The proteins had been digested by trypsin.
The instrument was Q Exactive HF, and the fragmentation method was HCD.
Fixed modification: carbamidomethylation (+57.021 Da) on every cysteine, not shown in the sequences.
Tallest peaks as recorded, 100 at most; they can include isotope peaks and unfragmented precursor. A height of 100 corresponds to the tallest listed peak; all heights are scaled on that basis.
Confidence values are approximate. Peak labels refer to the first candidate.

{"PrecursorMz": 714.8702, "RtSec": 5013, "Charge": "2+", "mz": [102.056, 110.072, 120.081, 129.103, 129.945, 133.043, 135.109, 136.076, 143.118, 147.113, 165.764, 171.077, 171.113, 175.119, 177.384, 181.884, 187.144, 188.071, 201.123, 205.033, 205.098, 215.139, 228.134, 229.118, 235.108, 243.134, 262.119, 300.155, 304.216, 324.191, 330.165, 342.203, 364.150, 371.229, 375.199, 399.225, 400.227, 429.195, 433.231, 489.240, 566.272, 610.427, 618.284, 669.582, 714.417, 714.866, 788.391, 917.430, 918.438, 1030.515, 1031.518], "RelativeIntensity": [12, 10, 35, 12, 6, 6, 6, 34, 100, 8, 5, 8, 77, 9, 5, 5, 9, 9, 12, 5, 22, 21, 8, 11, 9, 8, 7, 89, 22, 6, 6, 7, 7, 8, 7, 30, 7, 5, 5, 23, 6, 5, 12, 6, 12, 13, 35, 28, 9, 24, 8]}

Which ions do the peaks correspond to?
y1 +K 147.113; y3 +NN 375.199; y4 +N 489.240; y5 +E 618.284; y7 +GL 788.391; y8 +E 917.430; y9 +I 1030.515; b2 +GI 171.113; b3 +E 300.155; b4 +V 399.225; y1-18 129.103; a2 143.118; a4 371.229; p^2 714.866; internal EV-28 201.123; internal IE-28 215.139; internal EV 229.118; internal IE 243.134; internal IEV-18 324.191; internal IEV 342.203; internal EGLE 429.195; imm(E) 102.056; b4 iso1 400.227; y8 iso1 918.438; y9 iso1 1031.518

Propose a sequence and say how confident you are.
1. GIEVIEGLENNNK, 99%